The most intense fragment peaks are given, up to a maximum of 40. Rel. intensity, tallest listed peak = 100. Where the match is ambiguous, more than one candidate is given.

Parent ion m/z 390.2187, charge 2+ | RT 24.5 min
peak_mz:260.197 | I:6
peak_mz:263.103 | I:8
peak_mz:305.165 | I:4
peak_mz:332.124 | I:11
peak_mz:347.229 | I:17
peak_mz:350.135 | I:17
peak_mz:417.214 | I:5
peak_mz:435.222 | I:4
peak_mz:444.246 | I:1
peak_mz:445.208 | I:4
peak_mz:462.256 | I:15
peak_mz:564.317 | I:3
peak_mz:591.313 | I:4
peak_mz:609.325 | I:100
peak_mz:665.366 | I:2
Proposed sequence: GIFDSIK
Estimated probability: 99%
Also possible: none found
Mods: none
Molecular formula: C36H58N8O11
Intensity explained: 92%
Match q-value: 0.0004
Organism: Myxococcus xanthus
Neutral mass: 778.423 Da
Explained peaks: 609.325 [y5+] | 350.135 [internal FDS] | 347.229 [y3+] | 462.256 [y4+] | 332.124 [internal FDS-H2O] | 263.103 [internal FD] | 260.197 [y2+] | 591.313 [y5-H2O+] | 305.165 [y5++] | 444.246 [y4-H2O+]

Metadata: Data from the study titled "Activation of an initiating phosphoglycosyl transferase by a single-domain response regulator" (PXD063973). Biological source: Myxococcus xanthus DK 1622. The digestion used trypsin. The instrument in this experiment was Orbitrap Exploris 480; ions were fragmented by HCD.